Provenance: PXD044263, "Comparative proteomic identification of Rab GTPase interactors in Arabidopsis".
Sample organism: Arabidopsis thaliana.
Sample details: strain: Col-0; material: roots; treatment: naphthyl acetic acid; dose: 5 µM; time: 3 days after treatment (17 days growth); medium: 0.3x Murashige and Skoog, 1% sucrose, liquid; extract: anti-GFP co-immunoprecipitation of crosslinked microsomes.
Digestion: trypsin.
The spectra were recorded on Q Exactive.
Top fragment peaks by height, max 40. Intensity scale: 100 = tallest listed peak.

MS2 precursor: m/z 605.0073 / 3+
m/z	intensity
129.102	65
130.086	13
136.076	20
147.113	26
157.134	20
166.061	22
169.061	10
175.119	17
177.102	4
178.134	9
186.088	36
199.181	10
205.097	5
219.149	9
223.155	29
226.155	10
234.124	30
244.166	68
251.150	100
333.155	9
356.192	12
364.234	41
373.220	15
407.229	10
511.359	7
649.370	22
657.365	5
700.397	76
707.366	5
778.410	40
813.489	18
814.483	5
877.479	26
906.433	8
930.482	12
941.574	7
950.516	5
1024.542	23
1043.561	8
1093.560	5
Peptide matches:
1. LHLIADTVGHVHLYPK	0.90
Intensity explained: 46%
Observed mass: 1812.000 Da
Residues whose order the peaks leave open: L1-H2, I4-V8, G9-V11, H12-L13
Fragment matches: 129.10 y1-H2O | 130.09 y1-NH3 | 136.08 Imm-Y | 147.11 y1 | 223.16 a2 | 226.16 y2-H2O | 244.17 y2 | 251.15 b2 | 364.23 b3 | 407.23 y3 | 657.37 y5 | 950.52 y8
Likely co-fragmented peptide: GQFVEYIPTR (2+, m/z 605.32): 175.12 y1 | 186.09 b2 | 333.16 b3 | 373.22 y3 | 649.37 y5 | 778.41 y6 | 877.48 y7 | 1024.54 y8